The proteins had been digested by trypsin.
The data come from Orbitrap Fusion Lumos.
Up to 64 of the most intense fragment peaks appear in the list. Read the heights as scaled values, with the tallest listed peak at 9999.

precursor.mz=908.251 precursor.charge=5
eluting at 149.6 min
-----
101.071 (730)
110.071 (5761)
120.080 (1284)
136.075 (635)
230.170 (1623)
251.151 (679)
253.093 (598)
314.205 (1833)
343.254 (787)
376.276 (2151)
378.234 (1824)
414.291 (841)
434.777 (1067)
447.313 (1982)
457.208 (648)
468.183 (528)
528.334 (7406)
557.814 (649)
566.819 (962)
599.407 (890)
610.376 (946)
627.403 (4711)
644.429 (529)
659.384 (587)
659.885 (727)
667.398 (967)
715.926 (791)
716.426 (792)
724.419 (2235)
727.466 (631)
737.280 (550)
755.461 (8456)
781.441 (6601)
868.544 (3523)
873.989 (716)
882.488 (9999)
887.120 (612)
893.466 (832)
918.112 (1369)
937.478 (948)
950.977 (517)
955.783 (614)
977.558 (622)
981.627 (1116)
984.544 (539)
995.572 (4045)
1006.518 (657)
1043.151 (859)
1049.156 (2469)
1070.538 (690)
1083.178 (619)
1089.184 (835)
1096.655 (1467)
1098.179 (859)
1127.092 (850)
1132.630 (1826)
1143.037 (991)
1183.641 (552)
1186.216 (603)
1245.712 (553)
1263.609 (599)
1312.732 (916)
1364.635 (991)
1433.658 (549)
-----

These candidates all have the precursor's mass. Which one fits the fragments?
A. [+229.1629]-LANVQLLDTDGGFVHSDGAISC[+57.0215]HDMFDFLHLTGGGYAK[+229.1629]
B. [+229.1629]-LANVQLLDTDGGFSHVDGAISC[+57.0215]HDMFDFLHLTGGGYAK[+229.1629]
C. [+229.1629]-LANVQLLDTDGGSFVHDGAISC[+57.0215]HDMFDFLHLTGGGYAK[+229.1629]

Answer: A
Matched b and y ions per candidate: 33 for A, 31 for B and 31 for C.

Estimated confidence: confident
Annotated peaks: 882.488 y7 | 755.461 b5 | 528.334 b3 | 781.441 y6 | 110.071 immonium H | 627.403 b4 | 995.572 y8 | 868.544 b6 | 1049.156 b27^3 | 724.419 y5 | 376.276 y1 | 447.313 y2 | 1132.630 y9 | 230.170 tag ion | 1096.655 b8 | 918.112 b24^3 | 120.080 immonium F | 981.627 b7 | 1143.037 y18^2 | 1364.635 y23^2 | 667.398 y4 | 566.819 y9^2 | 610.376 y3 | 1312.732 b10 | 599.407 a4 | 1098.179 b28^3 | 1127.092 b20^2 | 414.291 b2 | 893.466 y14^2 | 343.254 b1 | 101.071 immonium Q | 1070.538 b19^2 | 251.151 int LH | 1006.518 b17^2 | 557.814 y9-H2O^2 | 136.075 immonium Y | 727.466 a5 | 977.558 y8-H2O | 955.783 y24^3 | 1186.216 y31^3 | 1263.609 y21^2 | 253.093 int HD | 1245.712 y10 | 1433.658 b25-NH3^2 | 950.977 y15^2